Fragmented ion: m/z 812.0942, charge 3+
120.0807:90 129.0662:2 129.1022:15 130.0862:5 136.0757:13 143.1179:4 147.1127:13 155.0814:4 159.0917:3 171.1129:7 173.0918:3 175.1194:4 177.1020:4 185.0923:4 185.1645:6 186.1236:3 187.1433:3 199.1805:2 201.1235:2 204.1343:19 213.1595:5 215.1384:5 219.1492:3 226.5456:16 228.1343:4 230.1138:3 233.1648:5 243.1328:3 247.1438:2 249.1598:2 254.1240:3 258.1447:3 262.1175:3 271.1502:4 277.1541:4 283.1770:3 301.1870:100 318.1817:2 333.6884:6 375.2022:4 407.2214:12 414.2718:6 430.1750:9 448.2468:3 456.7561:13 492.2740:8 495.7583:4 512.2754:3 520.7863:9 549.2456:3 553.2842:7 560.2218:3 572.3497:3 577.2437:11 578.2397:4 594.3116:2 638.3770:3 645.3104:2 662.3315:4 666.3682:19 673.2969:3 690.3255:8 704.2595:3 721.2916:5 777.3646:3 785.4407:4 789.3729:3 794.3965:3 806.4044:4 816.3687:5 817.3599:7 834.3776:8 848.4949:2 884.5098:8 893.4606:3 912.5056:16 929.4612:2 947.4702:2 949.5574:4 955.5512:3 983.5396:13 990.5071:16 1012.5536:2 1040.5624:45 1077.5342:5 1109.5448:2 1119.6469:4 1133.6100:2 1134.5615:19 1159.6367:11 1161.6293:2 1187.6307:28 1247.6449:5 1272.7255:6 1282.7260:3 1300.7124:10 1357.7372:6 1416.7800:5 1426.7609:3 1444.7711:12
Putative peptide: NRPANIFVAGFIGSPSMNFIPGK
Confidence: 99%
Lower-ranked matches: none in contention
Calculated mass: 2433.2627 Da
Mass error: -0.8 ppm
Explained intensity: 78%
Backbone bonds with an ion: 16 of 22
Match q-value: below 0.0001
Protein match: Carbohydrate ABC transporter ATP-binding protein, CUT1 family (Ferpe_0412, H9UAK9)
Precursor neutral mass: 2433.261 Da
Peptide ends: one end was not made by the enzyme
Order taken from the database: N1-R2, P3-N5, S16-F19
What each peak is:
  301.1870 y3
  120.0807 F immonium
  1040.5624 b10
  1187.6307 b11
  1134.5615 y11
  666.3682 b6
  204.1343 y2
  912.5056 b8
  990.5071 y9
  129.1022 y1-18
  147.1127 y1
  456.7561 b8^2+
  983.5396 b9
  1444.7711 b14
  407.2214 b7^2+
  577.2437 int(PSMNF)
  1159.6367 a11
  1300.7124 b12
  430.1750 int(PSMN)
  520.7863 b10^2+
  492.2740 b9^2+
  690.3255 int(PSMNFI)
  884.5098 a8
  553.2842 b5
  171.1129 int(VA)
  1272.7255 a12
  333.6884 b6^2+
  1357.7372 b13
  414.2718 y4
  1416.7800 a14
  1077.5342 y10
  130.0862 y1-17
  1247.6449 y12
  228.1343 int(NI)
  375.2022 int(NIF)
  155.0814 int(PG)
  271.1502 b2
  495.7583 y9^2+
  143.1179 int(VA-28)
  185.0923 int(SP)
  186.1236 y2-18
  1426.7609 b14-18
  893.4606 y8
  955.5512 a9
  283.1770 y3-18
  512.2754 b10-17^2+
  448.2468 b8-17^2+
  262.1175 int(NF)
  258.1447 int(IGS)
  254.1240 b2-17
  638.3770 a6
  219.1492 int(FV-28)
  318.1817 int(FVA)
  247.1438 int(FV)
  129.0662 int(AG)

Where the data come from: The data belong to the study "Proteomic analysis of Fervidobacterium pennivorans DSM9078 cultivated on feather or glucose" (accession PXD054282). The sample material stems from Fervidobacterium pennivorans DSM 9078. Sample conditions: strain: DSM 9078; genome: CP003260. The digestion used trypsin. Instrument for these spectra: Orbitrap Exploris 480.